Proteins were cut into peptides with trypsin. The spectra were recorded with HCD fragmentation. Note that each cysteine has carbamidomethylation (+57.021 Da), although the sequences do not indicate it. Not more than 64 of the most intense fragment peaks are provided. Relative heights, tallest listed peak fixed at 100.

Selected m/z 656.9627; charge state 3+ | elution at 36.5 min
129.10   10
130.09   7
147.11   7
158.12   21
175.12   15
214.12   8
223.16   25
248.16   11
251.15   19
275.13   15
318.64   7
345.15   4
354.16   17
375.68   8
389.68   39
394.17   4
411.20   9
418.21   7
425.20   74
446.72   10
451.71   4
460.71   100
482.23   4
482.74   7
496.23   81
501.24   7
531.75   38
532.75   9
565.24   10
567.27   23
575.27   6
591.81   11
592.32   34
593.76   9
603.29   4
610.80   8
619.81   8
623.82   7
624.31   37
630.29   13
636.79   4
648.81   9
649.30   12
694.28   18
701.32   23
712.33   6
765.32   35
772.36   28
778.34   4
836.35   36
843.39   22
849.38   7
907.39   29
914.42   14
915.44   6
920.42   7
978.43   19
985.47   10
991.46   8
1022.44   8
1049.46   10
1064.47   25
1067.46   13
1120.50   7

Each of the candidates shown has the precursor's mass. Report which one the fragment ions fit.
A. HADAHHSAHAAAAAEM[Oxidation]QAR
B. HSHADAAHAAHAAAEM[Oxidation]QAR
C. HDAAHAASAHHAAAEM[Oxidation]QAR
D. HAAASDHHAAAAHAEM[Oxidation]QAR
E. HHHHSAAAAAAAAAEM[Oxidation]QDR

E = HHHHSAAAAAAAAAEM[Oxidation]QDR. How many b and y ions does each candidate match? 1 for A, 1 for B, 1 for C, 1 for D and 23 for E.

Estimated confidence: high
Assignments: y1 (175.12) | int. AAA (214.12) | b2 (275.13) | b5++ (318.64) | b6-H2O++ (345.15) | b6++ (354.16) | b7++ (389.68) | b3-H2O (394.17) | y3 (418.21) | b8++ (425.20) | b9-H2O++ (451.71) | b9++ (460.71) | b10++ (496.23) | y4-CH4SO (501.24) | b11++ (531.75) | y4 (565.24) | b12++ (567.27) | y5-CH4SO (630.29) | y5 (694.28) | y6-CH4SO (701.32) | y6 (765.32) | y7-CH4SO (772.36) | b7 (778.34) | y7 (836.35) | y8-CH4SO (843.39) | b8 (849.38) | y8 (907.39) | b9 (920.42) | y9 (978.43) | y10-CH4SO (985.47) | b10 (991.46) | y10 (1049.46) | y11 (1120.50)